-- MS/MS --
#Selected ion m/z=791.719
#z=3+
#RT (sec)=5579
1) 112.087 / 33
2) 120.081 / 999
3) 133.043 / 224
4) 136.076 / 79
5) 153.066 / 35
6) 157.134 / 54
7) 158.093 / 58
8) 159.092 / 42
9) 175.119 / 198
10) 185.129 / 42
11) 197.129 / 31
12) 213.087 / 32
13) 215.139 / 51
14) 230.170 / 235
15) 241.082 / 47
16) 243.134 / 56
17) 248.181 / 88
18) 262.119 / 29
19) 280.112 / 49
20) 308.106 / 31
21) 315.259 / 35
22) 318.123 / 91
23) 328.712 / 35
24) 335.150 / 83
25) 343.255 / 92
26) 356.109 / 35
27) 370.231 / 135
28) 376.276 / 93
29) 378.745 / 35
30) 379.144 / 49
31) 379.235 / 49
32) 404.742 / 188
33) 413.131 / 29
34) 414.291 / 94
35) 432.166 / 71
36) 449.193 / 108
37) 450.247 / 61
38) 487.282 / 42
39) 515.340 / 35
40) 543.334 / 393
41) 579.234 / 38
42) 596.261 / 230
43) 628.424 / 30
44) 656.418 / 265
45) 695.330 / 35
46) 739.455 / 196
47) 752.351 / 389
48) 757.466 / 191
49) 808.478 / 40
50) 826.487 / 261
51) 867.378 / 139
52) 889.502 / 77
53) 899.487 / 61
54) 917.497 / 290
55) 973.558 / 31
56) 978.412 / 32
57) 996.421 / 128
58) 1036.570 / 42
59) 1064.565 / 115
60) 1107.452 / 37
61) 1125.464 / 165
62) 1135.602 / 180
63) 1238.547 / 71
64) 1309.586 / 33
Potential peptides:
- (tmt)-LAELTC(cam)FAIEEDGVFNC(cam)R (prob. 99%)
PTMs: a TMT 6/10/11-plex tag on the N-terminus, carbamidomethylation on C6 and carbamidomethylation on C17
Molecular formula: C100[13C]4H162N25[15N]O33S2
Theoretical neutral mass: 2372.1344 Da
Share of listed intensity explained: 81%
Bond coverage: 17 of 17
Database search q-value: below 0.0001
Observed mass: 2372.135 Da
Matched peaks: y1 = 175.119 | y2 = 335.150 | y3 = 449.193 | y4 = 596.261 | y5 = 695.330 | y6 = 752.351 | y7 = 867.378 | y8 = 996.421 | y9 = 1125.464 | y10 = 1238.547 | y11 = 1309.586 | b1 = 343.255 | b2 = 414.291 | b3 = 543.334 | b4 = 656.418 | b5 = 757.466 | b6 = 917.497 | b7 = 1064.565 | b8 = 1135.602 | y1-17 = 158.093 | y2-17 = 318.123 | y3-17 = 432.166 | y4-17 = 579.234 | y8-18 = 978.412 | y9-18 = 1107.452 | b5-18 = 739.455 | b6-18 = 899.487 | a1 = 315.259 | a3 = 515.340 | a4 = 628.424 | a6 = 889.502 | a7 = 1036.570 | internal-AI-28 = 157.134 | internal-AI = 185.129 | internal-LT-18 = 197.129 | internal-LT = 215.139 | internal-EL = 243.134 | internal-FN = 262.119 | internal-C(cam)F-28 = 280.112 | internal-C(cam)F = 308.106 | internal-C(cam)FA = 379.144 | imm R-17 = 112.087 | imm F = 120.081 | imm C(cam) = 133.043 | tag ion = 230.170

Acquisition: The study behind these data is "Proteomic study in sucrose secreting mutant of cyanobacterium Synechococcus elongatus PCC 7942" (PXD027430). The sample was taken from Synechococcus elongatus PCC 7942 = FACHB-805. Proteomic analysis of a Synechococcus elongatus PCC 7942 strain engineered for inducible sucrose secretion, to see how sucrose export changes the proteome. Samples were TMT-labelled and pooled, so the single run holds several conditions mixed together. The sample: strain: PCC 7942. Proteolytic enzyme: trypsin. Which instrument? Q Exactive HF.